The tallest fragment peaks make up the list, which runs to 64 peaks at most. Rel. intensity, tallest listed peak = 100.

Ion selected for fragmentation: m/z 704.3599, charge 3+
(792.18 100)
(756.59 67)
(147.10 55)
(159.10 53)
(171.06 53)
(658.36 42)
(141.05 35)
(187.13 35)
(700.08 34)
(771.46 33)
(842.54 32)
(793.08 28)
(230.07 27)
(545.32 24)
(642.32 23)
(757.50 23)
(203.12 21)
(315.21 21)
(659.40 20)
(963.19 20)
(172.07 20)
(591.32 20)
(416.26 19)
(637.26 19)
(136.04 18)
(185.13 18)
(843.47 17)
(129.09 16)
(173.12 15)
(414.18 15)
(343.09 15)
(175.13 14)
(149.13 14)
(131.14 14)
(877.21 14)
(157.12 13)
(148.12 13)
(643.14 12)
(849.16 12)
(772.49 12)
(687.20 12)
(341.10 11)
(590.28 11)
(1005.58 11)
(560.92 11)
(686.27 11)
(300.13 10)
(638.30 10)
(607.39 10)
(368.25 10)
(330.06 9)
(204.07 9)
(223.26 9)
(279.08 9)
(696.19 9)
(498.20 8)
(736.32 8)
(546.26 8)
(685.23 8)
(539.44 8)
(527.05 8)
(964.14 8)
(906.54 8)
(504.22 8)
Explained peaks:
y13++ 792.18
y12++ 756.59
a2 159.10
y5 658.36
b2 187.13
y11++ 700.08
y6 771.46
y7 842.54
y4 545.32
y5 13C 659.40
y17++ 963.19
y3 416.26
imm Y 136.04
y7 13C 843.47
y1 175.13
y15++ 877.21
y1-H2O 157.12
y6 13C 772.49
b4-H2O 341.10
y8 1005.58
y9++ 560.92
y4 13C 546.26
y12+++ 504.22
Peptide candidates: {"GEN(deam)GGLALDYDYALLELKR": "fairly confident"}
Modifications: deamidation on N3 | Chemical formula: C94H147N23O32 | Precursor error: -0.2 ppm | Explained intensity: 48% | Protein: Inactive serine protease 35 (Prss35, Q8C0F9) | Location: 262-280 | Species: Mus musculus | Measured neutral mass: 2110.058 Da

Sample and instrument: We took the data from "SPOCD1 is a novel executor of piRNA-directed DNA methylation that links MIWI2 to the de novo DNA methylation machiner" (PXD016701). The sample originates from Mus musculus. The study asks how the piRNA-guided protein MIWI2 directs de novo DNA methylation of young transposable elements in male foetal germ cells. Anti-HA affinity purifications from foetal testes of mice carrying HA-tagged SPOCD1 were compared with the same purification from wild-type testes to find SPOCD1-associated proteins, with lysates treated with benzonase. Conditions of this sample: material: foetal testis; time: embryonic day 16.5; genotype: wild type; treatment: benzonase; extract: anti-HA immunoprecipitation. Cleaved with trypsin. Instrument = Orbitrap Fusion Lumos; fragmentation = HCD. Expect fragment mass errors of up to 0.5 m/z.